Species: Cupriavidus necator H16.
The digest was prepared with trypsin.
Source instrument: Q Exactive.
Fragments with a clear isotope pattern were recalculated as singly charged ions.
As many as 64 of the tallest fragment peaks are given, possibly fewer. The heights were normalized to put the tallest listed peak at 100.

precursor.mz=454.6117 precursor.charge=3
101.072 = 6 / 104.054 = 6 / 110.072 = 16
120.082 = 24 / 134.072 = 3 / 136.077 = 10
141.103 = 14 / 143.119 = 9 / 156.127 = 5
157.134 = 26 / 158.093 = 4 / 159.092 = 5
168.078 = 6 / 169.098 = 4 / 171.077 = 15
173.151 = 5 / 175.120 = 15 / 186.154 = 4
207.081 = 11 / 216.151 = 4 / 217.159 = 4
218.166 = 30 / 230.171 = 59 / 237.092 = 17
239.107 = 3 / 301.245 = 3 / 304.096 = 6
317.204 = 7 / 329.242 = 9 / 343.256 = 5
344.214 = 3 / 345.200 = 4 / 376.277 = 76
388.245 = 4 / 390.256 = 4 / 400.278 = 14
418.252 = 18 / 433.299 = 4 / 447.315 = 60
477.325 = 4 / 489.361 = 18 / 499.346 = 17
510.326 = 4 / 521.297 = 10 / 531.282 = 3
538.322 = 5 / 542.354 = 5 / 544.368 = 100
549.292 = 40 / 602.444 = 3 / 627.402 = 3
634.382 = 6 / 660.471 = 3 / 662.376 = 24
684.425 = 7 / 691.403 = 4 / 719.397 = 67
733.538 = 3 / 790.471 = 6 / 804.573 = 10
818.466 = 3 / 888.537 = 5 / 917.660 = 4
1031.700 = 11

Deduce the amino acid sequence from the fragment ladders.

Precursor: m/z 454.6117; charge: 3+; neutral mass: 1360.813 Da.

With water plus a proton (19.018) as the starting point, the y ladder from the C-terminus reads:
y1 376.277: +357.259 = K(+229.16)
y2 447.315: +71.038 = A
y3 544.368: +97.053 = P
End of the y ladder to MH+: 817.45 = a gap (residues unknown)

b series (read from the N-terminus; start 1.007, a proton):
b1 317.204: +316.197 = S with the terminal +229.16
b2 418.252: +101.048 = T
b3 549.292: +131.040 = M
b4 662.376: +113.084 = L/I
b5 719.397: +57.021 = G
b6 818.466: +99.069 = V
From the last b ion to the whole peptide (MH+ - H2O): 525.34 = a gap (residues unknown)

The peptide that matches is (+229.16)-STMLGVPAK(+229.16), with a calculated mass of 1360.815 Da. The mass differences alone cannot distinguish L from I.

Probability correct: 0.99
Peak labels: y1 376.277 | y2 447.315 | y3 544.368 | b1 317.204 | b2 418.252 | b3 549.292 | b4 662.376 | b5 719.397 | b6 818.466 | b3-H2O 531.282 | a2 390.256 | a3 521.297 | a4 634.382 | a5 691.403 | a6 790.471 | int(PA-CO) 141.103 | int(PA) 169.098 | immonium M 104.054 | intact tag 230.171